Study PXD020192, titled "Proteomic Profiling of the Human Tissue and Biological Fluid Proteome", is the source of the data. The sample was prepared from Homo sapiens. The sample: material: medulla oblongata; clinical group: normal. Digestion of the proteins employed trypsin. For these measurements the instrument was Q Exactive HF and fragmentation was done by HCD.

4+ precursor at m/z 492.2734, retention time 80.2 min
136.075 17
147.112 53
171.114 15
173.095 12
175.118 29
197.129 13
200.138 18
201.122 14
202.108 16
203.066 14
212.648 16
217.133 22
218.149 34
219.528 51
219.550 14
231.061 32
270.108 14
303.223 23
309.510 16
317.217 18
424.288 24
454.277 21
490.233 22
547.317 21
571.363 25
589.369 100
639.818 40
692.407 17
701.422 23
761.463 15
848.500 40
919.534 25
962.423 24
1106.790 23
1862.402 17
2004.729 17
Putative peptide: KLLSFVDDEAFIRDVAK 99%
PTMs: none; Error: +3.7 ppm; Intensity explained: 55%; Backbone bonds with an ion: 8 of 16; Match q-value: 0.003; Protein's organism: Homo sapiens; Residues whose order the peaks leave open: K1-F5, D7-E9, I12-D14
Ions assigned: {"y1": 147.11, "y2": 218.15, "y3": 317.22, "y6": 701.42, "y7": 848.50, "y8": 919.53, "y11²⁺": 639.82, "b5": 589.37, "y2-H2O": 200.14, "y2-NH3": 201.12, "b4-H2O": 424.29, "b4-H2O²⁺": 212.65, "b5-H2O": 571.36, "int VA": 171.11, "int DD-CO": 203.07, "int DD": 231.06}